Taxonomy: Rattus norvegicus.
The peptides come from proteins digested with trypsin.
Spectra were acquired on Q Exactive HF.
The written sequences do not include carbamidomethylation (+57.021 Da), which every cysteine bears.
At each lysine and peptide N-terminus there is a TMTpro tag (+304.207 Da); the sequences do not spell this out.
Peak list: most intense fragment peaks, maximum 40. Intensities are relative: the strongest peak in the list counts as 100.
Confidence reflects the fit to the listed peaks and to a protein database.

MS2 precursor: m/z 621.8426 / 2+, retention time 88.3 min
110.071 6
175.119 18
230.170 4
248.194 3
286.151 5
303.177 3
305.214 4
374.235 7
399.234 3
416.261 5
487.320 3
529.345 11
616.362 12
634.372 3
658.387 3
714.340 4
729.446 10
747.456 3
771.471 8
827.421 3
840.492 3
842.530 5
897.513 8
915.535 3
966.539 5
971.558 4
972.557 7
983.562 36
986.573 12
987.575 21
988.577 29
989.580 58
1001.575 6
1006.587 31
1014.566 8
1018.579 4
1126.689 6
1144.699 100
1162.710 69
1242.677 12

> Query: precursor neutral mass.
1241.671 Da = 2 × (m/z − 1.00728).

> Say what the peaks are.
175.119 y_1 +R | 303.177 y_2 +Q | 416.261 y_3 +L | 529.345 y_4 +I | 658.387 y_5 +E | 771.471 y_6 +L | 714.340 b_3 +S[+79.9663]LE | 827.421 b_4 +I | 286.151 y_2-NH3 | 399.234 y_3-NH3 | 487.320 b_2-H3PO4 | 616.362 b_3-H3PO4 | 729.446 b_4-H3PO4 | 842.530 b_5-H3PO4 | 1242.677 precursor | 305.214 intact tag

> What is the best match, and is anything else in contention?
S[+79.9663]LEILQR (99%)

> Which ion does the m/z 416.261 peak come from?
m/z: 416.261 | Ion: y_3 | Description: the last 3 residues (LQR), charge 1+

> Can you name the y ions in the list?
y1, y2, y3, y4, y5 and y6.

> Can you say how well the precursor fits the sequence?
The m/z calculates to 621.8425, so the error is +0.1 ppm.

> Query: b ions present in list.
b3 and b4.